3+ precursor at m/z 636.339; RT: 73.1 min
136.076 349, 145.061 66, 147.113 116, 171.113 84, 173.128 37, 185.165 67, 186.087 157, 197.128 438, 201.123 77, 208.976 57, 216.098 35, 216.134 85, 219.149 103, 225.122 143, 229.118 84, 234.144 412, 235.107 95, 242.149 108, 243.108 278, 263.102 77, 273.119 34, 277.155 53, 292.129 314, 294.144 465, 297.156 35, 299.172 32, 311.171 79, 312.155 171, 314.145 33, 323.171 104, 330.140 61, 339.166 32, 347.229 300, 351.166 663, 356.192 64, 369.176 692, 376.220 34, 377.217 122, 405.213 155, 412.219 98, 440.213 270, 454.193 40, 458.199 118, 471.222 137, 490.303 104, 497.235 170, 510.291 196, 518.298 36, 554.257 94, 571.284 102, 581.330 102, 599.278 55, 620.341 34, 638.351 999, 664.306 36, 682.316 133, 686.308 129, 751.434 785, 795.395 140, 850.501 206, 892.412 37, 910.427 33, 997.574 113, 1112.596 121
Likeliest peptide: (-17.03)-QISGAGGQLDFVLGAYLSK
Certainty: confident, 99%
Chemical formula: C87H135N21O27; Explained intensity: 87%; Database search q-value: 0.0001; Precursor neutral mass: 1905.995 Da
Fragment annotation: 136.076 (imm Y) | 145.061 (int(SG)) | 147.113 (y(1)) | 171.113 (int(LG)) | 173.128 (int(IS-CO)) | 186.087 (int(GQ)) | 197.128 (a(2)) | 201.123 (int(IS)) | 216.098 (int(SGA)) | 216.134 (y(2)-H2O) | 225.122 (b(2)) | 229.118 (int(LD)) | 234.144 (y(2)) | 235.107 (int(AY)) | 242.149 (int(QL)) | 243.108 (int(GGQ)) | 263.102 (int(DF)) | 273.119 (int(SGAG)) | 277.155 (int(YL)) | 292.129 (int(GAY)) | 294.144 (b(3)-H2O) | 299.172 (int(GQL)) | 312.155 (b(3)) | 314.145 (int(AGGQ)) | 347.229 (y(3)) | 351.166 (b(4)-H2O) | 356.192 (int(GGQL)) | 369.176 (b(4)) | 376.220 (y(7)(2+)) | 405.213 (int(LGAY)) | 412.219 (a(5)) | 440.213 (b(5)) | 497.235 (b(6)) | 510.291 (y(4)) | 554.257 (b(7)) | 581.330 (y(5)) | 620.341 (y(6)-H2O) | 638.351 (y(6)) | 664.306 (b(8)-H2O) | 682.316 (b(8)) | 751.434 (y(7)) | 795.395 (b(9)) | 850.501 (y(8)) | 892.412 (b(10)-H2O) | 910.427 (b(10)) | 997.574 (y(9)) | 1112.596 (y(10))

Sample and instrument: Sample organism: Roseburia intestinalis L1-82. Sample details: strain: L1-82; genome: PRJNA30005; medium: YCFA with 0.5% glucose; time: mid-exponential phase. The digest was prepared with trypsin. Instrument: Q Exactive (fragmentation by HCD).